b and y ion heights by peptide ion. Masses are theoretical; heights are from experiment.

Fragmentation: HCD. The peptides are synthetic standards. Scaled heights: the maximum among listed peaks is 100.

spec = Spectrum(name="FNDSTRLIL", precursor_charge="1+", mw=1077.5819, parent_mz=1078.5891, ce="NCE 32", peaks={947.495: (15, "b8"), 834.410: (13, "b7"), 721.326: (31, "b6"), 702.451: (100, "y6"), 565.225: (4, "b5"), 514.371: (4, "y4"), 464.178: (6, "b4"), 377.146: (4, "b3"), 262.119: (4, "b2")})

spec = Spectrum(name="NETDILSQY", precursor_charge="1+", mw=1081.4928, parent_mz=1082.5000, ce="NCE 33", peaks={773.368: (4, "b7"), 686.336: (10, "b6"), 573.251: (37, "b5"), 460.167: (100, "b4"), 397.172: (6, "y3"), 345.140: (12, "b3"), 310.140: (7, "y2"), 244.093: (53, "b2")})

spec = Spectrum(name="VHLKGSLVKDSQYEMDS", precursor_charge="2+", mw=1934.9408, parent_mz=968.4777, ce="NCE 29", peaks={1699.821: (13, "y15"), 1458.642: (25, "y13"), 1401.620: (16, "y12"), 1292.732: (12, "b12"), 1102.436: (17, "y9"), 1077.641: (12, "b10"), 918.943: (18, "y16++"), 915.956: (73, "b16++"), 858.443: (46, "b15++"), 834.520: (34, "b8"), 792.923: (52, "b14++"), 735.451: (15, "b7"), 728.401: (16, "b13++"), 646.870: (15, "b12++"), 352.117: (12, "y3"), 350.219: (82, "b3"), 237.135: (100, "b2")})

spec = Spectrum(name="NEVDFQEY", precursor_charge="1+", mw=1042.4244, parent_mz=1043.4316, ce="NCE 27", peaks={862.358: (21, "b7"), 800.346: (3, "y6"), 733.315: (20, "b6"), 701.278: (3, "y5"), 605.257: (33, "b5"), 586.251: (12, "y4"), 458.188: (82, "b4"), 439.182: (24, "y3"), 343.161: (66, "b3"), 311.124: (6, "y2"), 244.093: (100, "b2"), 182.081: (26, "y1")})

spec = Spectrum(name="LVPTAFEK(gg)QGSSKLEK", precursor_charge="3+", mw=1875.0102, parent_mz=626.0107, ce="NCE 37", peaks={1394.727: (12, "y11"), 1247.659: (24, "y10"), 1118.616: (34, "y9"), 876.479: (35, "y8"), 832.436: (25, "y14++"), 783.910: (25, "y13++"), 748.420: (100, "y7"), 733.386: (26, "y12++"), 697.867: (28, "y11++"), 691.398: (22, "y6"), 604.366: (19, "y5"), 559.812: (22, "y9++"), 517.334: (15, "y4"), 389.239: (43, "y3"), 276.155: (33, "y2"), 213.160: (37, "b2"), 147.113: (66, "y1")})

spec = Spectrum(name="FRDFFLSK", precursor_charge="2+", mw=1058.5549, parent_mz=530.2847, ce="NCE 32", peaks={913.457: (36, "b7"), 826.425: (90, "b6"), 756.393: (7, "y6"), 713.341: (94, "b5"), 641.366: (6, "y5"), 566.272: (22, "b4"), 494.297: (3, "y4"), 457.232: (5, "b7++"), 456.751: (1, "y7++"), 419.204: (16, "b3"), 413.716: (1, "b6++"), 357.174: (3, "b5++"), 347.229: (15, "y3"), 304.177: (5, "b2"), 234.145: (100, "y2"), 147.113: (57, "y1")})

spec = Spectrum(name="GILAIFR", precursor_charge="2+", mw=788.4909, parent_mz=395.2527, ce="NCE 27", peaks={619.393: (100, "y5"), 506.309: (82, "y4"), 435.271: (39, "y3"), 355.234: (3, "b4"), 322.187: (10, "y2"), 310.200: (4, "y5++"), 284.197: (10, "b3"), 175.119: (8, "y1"), 171.113: (27, "b2")})

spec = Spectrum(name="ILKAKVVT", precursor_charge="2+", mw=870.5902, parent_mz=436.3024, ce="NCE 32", peaks={758.513: (26, "y7"), 752.539: (4, "b7"), 653.471: (16, "b6"), 645.429: (100, "y6"), 554.402: (8, "b5"), 517.334: (41, "y5"), 446.297: (13, "y4"), 426.307: (8, "b4"), 379.760: (19, "y7++"), 376.773: (10, "b7++"), 327.239: (14, "b6++"), 323.218: (21, "y6++"), 227.175: (23, "b2"), 219.134: (51, "y2"), 120.066: (31, "y1")})

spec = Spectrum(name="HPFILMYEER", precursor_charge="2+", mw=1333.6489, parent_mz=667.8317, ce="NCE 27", peaks={1197.597: (76, "y9"), 1160.544: (3, "b9"), 1100.544: (99, "y8"), 1031.502: (4, "b8"), 953.476: (54, "y7"), 902.459: (2, "b7"), 840.392: (40, "y6"), 739.396: (2, "b6"), 727.308: (24, "y5"), 608.355: (3, "b5"), 599.302: (85, "y9++"), 596.267: (11, "y4"), 495.271: (3, "b4"), 433.204: (4, "y3"), 382.187: (5, "b3"), 304.162: (29, "y2"), 235.119: (100, "b2"), 175.119: (12, "y1")})

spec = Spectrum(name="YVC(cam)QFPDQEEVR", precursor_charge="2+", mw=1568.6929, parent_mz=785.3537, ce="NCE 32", peaks={1307.568: (16, "y10"), 1147.538: (11, "y9"), 1019.479: (33, "y8"), 872.411: (100, "y7"), 775.358: (7, "y6"), 698.297: (4, "b5"), 660.331: (21, "y5"), 654.288: (2, "y10++"), 551.228: (4, "b4"), 532.273: (3, "y4"), 510.243: (3, "y8++"), 436.709: (5, "y7++"), 423.170: (12, "b3"), 403.230: (4, "y3"), 274.187: (9, "y2"), 263.139: (13, "b2"), 175.119: (7, "y1")})

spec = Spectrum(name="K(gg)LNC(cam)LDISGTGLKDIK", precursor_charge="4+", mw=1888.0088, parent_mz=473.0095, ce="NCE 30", peaks={1146.636: (3, "y11"), 1031.609: (2, "y10"), 918.525: (67, "y9"), 858.414: (15, "b6"), 831.493: (29, "y8"), 774.472: (10, "y7"), 743.387: (6, "b5"), 710.379: (5, "y13++"), 673.424: (21, "y6"), 630.303: (85, "b4"), 616.403: (3, "y5"), 573.822: (90, "y11++"), 516.308: (39, "y10++"), 503.319: (8, "y4"), 473.922: (3, "y13+++"), 470.272: (33, "b3"), 459.766: (67, "y9++"), 429.711: (3, "b6++"), 416.250: (11, "y8++"), 387.740: (4, "y7++"), 375.224: (5, "y3"), 372.197: (3, "b5++"), 356.229: (24, "b2"), 344.541: (1, "y10+++"), 315.655: (8, "b4++"), 260.197: (100, "y2"), 235.640: (4, "b3++"), 147.113: (35, "y1")})

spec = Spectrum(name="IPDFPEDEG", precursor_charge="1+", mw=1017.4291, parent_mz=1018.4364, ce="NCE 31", peaks={943.404: (7, "b8"), 905.352: (27, "y8"), 814.362: (11, "b7"), 699.335: (6, "b6"), 693.273: (21, "y6"), 570.292: (2, "b5"), 546.204: (100, "y5"), 473.239: (21, "b4"), 326.171: (18, "b3"), 320.109: (6, "y3"), 211.144: (6, "b2")})